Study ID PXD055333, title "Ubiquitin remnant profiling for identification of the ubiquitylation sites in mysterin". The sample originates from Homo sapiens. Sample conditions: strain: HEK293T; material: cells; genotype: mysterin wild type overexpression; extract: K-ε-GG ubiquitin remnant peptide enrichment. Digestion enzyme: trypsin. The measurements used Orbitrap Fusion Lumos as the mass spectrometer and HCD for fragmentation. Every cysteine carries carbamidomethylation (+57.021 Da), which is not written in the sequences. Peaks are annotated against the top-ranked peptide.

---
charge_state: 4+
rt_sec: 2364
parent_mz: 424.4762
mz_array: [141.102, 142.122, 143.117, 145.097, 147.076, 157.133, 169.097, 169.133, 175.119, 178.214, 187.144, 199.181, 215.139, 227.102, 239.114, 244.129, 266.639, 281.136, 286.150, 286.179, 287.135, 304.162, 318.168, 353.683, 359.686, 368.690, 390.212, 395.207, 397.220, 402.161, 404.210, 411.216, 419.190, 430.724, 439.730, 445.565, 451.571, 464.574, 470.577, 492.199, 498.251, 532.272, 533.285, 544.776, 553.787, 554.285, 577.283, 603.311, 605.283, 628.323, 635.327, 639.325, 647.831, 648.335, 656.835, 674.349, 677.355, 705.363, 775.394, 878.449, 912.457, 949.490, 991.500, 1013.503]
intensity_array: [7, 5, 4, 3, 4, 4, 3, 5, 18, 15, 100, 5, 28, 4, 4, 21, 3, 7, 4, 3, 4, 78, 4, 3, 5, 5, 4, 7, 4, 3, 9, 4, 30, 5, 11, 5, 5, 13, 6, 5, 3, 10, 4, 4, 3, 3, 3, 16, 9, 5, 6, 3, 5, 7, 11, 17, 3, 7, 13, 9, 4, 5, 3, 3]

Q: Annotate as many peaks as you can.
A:
175.119: y(1) +R
304.162: y(2) +E
419.190: y(3) +D
532.272: y(4) +I
266.639: y(4)^2
603.311: y(5) +A
674.349: y(6) +A
775.394: y(7) +T
912.457: y(8) +H
1013.503: y(9) +T
628.323: y(10)^2 +K[GG]
656.835: y(11)^2 +G
705.363: y(12)^2 +P
470.577: y(12)^3
215.139: b(2) +TI
286.179: b(3) +A
464.574: b(13)^3
286.150: y(2)-H2O
287.135: y(2)-NH3
402.161: y(3)-NH3
498.251: y(9)-H2O^2
647.831: y(11)-H2O^2
187.144: a(2)
141.102: internal-AP-CO
169.097: internal-AP
239.114: internal-TH
244.129: internal-TAA
397.220: internal-PGK[GG]
635.327: internal-PGK[GG]TH
648.335: y(11)-H2O^2 iso1

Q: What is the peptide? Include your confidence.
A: TIAPGK[GG]THTAAIDER
Confidence in the match: very strong, 99%

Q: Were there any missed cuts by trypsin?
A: Missed sites: 0.